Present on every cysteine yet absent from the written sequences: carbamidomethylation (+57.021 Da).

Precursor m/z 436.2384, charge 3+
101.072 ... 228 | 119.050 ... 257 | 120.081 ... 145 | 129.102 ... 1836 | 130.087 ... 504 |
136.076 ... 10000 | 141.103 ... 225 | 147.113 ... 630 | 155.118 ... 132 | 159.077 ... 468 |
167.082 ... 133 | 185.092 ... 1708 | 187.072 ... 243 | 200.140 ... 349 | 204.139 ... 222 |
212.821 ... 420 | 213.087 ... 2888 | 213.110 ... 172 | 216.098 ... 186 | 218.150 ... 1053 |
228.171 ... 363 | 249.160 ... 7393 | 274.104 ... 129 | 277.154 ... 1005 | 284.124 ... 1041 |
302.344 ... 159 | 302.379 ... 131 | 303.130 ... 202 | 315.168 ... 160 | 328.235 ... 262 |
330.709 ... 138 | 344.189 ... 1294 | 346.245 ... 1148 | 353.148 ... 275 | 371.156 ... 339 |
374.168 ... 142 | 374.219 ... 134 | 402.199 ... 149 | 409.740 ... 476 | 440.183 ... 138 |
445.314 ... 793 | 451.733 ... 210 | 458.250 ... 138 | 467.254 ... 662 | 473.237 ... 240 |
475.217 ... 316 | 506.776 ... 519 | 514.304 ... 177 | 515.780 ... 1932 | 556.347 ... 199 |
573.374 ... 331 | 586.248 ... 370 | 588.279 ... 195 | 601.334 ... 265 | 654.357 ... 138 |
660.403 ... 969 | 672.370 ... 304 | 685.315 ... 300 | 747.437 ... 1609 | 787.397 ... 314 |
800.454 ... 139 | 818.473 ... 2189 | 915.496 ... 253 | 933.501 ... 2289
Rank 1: YLPDASSQVKAK [high]
Calculated monoisotopic mass: 1305.6929 Da | Bond coverage: 10 of 11 | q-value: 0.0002 | Measured neutral mass: 1305.693 Da
Ion assignments: 147.11: y1, 218.15: y2, 346.25: y3, 445.31: y4, 573.37: y5, 660.40: y6, 330.71: y6++, 747.44: y7, 374.22: y7++, 818.47: y8, 409.74: y8++, 933.50: y9, 467.25: y9++, 515.78: y10++, 344.19: y10+++, 277.15: b2, 129.10: y1-H2O, 130.09: y1-NH3, 200.14: y2-H2O, 328.24: y3-H2O, 556.35: y5-NH3, 915.50: y9-H2O, 458.25: y9-H2O++, 506.78: y10-H2O++, 249.16: a2, 159.08: int AS, 185.09: int PD-CO, 187.07: int DA, 213.09: int PD, 216.10: int SQ, 228.17: int VK, 274.10: int DAS, 284.12: int PDA, 303.13: int SSQ, 315.17: int SQV, 371.16: int PDAS, 374.17: int ASSQ, 402.20: int SSQV, 586.25: int PDASSQ, 101.07: immonium Q, 136.08: immonium Y

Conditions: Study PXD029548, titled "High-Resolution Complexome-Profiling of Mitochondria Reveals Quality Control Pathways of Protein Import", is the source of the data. Organism: Saccharomyces cerevisiae. Proteins were digested with trypsin. Note that the instrument was Orbitrap Exploris 480.